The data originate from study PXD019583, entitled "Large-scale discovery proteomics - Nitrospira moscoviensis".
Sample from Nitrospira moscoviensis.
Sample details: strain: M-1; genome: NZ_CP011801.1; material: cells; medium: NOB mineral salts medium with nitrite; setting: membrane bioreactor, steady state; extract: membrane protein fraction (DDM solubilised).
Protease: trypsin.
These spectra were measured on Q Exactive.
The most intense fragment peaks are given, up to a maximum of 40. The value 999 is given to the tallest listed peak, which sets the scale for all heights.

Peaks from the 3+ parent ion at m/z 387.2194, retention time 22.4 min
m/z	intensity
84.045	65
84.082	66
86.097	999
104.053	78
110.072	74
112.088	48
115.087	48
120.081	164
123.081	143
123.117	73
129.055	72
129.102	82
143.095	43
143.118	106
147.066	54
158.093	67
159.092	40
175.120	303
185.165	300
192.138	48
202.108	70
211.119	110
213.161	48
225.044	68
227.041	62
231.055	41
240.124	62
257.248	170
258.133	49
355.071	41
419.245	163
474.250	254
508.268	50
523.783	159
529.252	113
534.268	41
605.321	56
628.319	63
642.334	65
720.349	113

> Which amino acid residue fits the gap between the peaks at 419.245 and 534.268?
A gap of 115.023 fits aspartate (D), residue mass 115.027.

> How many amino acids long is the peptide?
9 amino acid residues.

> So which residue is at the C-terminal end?
Residue: arginine (R).

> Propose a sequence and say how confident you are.
LVARWDLMR (prob. 0.99)

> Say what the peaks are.
imm. L/I = 86.097, imm. M = 104.053, imm. R-NH3 = 112.088, y1-NH3 = 158.093, imm. W = 159.092, y1 = 175.120, a2 = 185.165, b2 = 213.161, y3 = 419.245, y7(2+) = 474.250, y8(2+) = 523.783, int(ARWD) = 529.252, y4 = 534.268, y5 = 720.349

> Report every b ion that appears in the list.
b2.

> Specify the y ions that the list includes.
y1, y3, y4, y5, y7 and y8.

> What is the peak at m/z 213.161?
The m/z 213.161 peak is b2, meaning the first 2 residues (LV), charge 1+.